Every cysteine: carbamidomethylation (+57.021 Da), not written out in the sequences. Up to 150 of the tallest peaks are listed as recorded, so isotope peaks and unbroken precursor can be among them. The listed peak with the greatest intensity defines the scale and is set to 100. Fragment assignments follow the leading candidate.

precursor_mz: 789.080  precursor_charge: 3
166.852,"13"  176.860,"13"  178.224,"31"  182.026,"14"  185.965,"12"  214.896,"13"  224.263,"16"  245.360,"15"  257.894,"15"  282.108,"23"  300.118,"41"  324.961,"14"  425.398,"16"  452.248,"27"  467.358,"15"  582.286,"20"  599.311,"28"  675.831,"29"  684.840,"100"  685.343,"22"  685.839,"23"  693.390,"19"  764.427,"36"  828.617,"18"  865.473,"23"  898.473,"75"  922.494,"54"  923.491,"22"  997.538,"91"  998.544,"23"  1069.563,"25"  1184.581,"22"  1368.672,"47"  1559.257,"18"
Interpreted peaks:
* 452.248 = y4
* 693.390 = y6 +LQ
* 764.427 = y7 +A
* 865.473 = y8 +T
* 922.494 = y9 +G
* 1069.563 = y10 +F
* 1184.581 = y11 +D
* 1368.672 = y13 +PS
* 684.840 = y13(2+)
* 599.311 = b6
* 898.473 = b8 +WL
* 997.538 = b9 +V
* 675.831 = y13-H2O(2+)
* 582.286 = b6-NH3
* 282.108 = int. PSD-H2O
* 300.118 = int. PSD
* 685.343 = y13(2+)+i
* 685.839 = y13(2+)+2i
* 923.491 = y9+i
* 998.544 = b9+i
Peptide call: GEANKVWLVPSDFGTALQGFTK [90%]
PTMs: none; Theoretical neutral mass: 2364.2114 Da; Explained intensity: 77%; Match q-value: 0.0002; Protein's organism: Mycolicibacterium smegmatis; Observed mass: 2364.218 Da; Residues the ladder does not order: G1-V6, W7-L8, P10-S11, L17-Q18, G19-K22

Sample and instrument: Organism of origin: Mycolicibacterium smegmatis. Sample conditions: material: cells; genotype: wild type (untagged); time: stationary phase (24 h); medium: Middlebrook 7H9 with 0.2% glycerol and 0.05% Tween 80; extract: anti-FLAG immunoprecipitation eluate. Proteolysis was carried out with trypsin. Recorded with HCD fragmentation (instrument: Orbitrap Fusion Lumos).